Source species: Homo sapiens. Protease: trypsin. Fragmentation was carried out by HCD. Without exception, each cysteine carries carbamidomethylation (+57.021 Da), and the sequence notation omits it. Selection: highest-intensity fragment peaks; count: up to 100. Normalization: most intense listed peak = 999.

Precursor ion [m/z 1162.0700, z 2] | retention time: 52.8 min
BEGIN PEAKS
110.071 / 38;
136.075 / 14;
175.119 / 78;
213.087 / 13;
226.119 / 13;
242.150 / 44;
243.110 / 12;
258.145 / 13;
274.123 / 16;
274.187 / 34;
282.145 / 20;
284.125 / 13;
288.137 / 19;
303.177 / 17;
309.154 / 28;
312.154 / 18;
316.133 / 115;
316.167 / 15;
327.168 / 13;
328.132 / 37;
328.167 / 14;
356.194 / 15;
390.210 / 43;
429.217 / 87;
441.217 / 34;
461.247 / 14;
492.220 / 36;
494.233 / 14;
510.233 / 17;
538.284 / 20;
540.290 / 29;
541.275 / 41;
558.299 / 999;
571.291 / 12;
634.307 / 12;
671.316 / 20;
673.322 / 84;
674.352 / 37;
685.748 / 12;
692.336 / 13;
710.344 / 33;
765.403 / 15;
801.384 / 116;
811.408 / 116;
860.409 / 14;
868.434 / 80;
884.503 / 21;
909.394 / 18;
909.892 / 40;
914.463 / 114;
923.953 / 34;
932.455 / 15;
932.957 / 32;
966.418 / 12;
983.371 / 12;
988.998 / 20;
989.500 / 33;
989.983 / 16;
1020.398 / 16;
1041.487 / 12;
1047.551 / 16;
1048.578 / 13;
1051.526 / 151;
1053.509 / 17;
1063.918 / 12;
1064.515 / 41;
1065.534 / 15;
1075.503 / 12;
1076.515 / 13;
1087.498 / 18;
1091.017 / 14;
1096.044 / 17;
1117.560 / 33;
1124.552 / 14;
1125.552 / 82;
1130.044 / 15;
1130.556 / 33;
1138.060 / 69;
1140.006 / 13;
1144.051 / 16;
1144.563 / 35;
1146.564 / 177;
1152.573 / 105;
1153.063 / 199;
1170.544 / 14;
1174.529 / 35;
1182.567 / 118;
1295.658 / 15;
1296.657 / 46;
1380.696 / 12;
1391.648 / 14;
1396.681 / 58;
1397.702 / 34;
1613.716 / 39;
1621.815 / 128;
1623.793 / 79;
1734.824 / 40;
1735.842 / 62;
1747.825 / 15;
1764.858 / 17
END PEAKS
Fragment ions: imm(H) (110.07), y1 (175.12), DP internal (213.09), PQ internal (226.12), LQ internal (242.15), QN internal (243.11), DPA internal (284.13), y2 (303.18), PQT-H2O internal (309.15), PQT internal (327.17), LQN internal (356.19), y3 (390.21), y4 (461.25), HIQD internal (494.23), y5-H2O (540.29), y5-NH3 (541.28), y5 (558.30), y6 (673.32), y7 (801.38), y8 (914.46), y9 (1051.53), precursor-H2O++ (1153.06), b12-H2O (1391.65), y15-NH3 (1734.82), y15-NH3 iso1 (1735.84), b15-H2O (1747.83)
Peptide call: ACVLQNPQTIM(ox)HIQDPASQR (0.55); alternatively ACVLQNP(ox)QTIMHIQDPASQR (0.40)
Positional isomers that this scan does not fully resolve.
Taxon: Homo sapiens
Observed mass: 2322.125 Da